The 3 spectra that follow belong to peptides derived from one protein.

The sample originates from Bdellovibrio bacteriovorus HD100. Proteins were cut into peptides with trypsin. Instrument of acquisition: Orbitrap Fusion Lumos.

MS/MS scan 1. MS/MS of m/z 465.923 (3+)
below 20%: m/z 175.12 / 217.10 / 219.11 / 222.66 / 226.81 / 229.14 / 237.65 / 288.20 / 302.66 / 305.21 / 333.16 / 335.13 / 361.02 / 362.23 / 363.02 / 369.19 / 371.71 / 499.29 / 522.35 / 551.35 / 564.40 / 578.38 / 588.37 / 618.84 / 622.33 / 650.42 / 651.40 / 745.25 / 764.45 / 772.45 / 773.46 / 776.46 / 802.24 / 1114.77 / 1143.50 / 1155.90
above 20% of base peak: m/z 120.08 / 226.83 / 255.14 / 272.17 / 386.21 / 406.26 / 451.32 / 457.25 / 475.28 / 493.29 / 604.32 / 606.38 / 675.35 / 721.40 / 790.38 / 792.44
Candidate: (tmtpro)-TSLDAFANPR (99%)
Assigned peaks: [(120.08, "immonium F"), (175.12, "y1"), (219.11, "int. AF"), (255.14, "y2-NH3"), (272.17, "y2"), (302.66, "y5++"), (305.21, "whole tag"), (333.16, "int. FAN"), (369.19, "y3-NH3"), (386.21, "y3"), (406.26, "b1"), (457.25, "y4"), (475.28, "b2-H2O"), (493.29, "b2"), (578.38, "a3"), (588.37, "b3-H2O"), (604.32, "y5"), (606.38, "b3"), (675.35, "y6"), (721.40, "b4"), (764.45, "a5"), (790.38, "y7"), (792.44, "b5")]

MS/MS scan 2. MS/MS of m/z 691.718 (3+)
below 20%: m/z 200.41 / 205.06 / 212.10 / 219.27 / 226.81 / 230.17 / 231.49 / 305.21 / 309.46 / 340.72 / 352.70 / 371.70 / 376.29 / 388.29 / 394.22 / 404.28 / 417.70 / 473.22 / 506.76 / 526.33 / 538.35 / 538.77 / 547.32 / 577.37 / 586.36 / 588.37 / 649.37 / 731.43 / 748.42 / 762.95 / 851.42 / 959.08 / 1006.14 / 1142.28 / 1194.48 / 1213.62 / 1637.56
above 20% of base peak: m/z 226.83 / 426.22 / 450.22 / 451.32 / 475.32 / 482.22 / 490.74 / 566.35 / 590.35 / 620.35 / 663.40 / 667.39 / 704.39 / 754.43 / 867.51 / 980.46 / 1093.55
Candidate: (tmtpro)-VADNM(ox)ELILSTDK(tmtpro) (99%)
Assigned peaks: [(305.21, "whole tag"), (376.29, "a1"), (404.28, "b1"), (451.32, "y1"), (475.32, "b2"), (566.35, "y2"), (590.35, "b3"), (649.37, "y3-H2O"), (667.39, "y3"), (704.39, "b4"), (754.43, "y4"), (851.42, "b5"), (867.51, "y5"), (980.46, "b6"), (1093.55, "b7")]

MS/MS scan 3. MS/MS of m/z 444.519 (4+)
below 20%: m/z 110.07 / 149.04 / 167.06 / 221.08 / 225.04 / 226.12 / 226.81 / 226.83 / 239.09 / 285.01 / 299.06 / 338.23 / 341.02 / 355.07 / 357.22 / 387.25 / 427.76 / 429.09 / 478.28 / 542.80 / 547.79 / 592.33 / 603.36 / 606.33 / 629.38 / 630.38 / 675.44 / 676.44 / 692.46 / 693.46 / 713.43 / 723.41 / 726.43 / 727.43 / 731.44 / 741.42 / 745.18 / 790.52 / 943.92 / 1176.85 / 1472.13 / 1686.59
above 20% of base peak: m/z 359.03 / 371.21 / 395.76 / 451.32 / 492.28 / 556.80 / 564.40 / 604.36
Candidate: (tmtpro)-ALDHIEEVIK(tmtpro) (99%)
Assigned peaks: [(110.07, "immonium H"), (371.21, "b4++"), (427.76, "b5++"), (451.32, "y1"), (492.28, "b6++"), (547.79, "b7-H2O++"), (556.80, "b7++"), (564.40, "y2"), (604.36, "b3"), (606.33, "b8++"), (713.43, "a4"), (723.41, "b4-H2O"), (741.42, "b4")]

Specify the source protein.
DNA gyrase subunit A (gyrA, Q6MRR7).

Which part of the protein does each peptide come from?
ALDHIEEVIK (387-396), TSLDAFANPR (625-634), VADNMELILSTDK (758-770).

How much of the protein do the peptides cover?
They cover 33 of 827 residues (4%).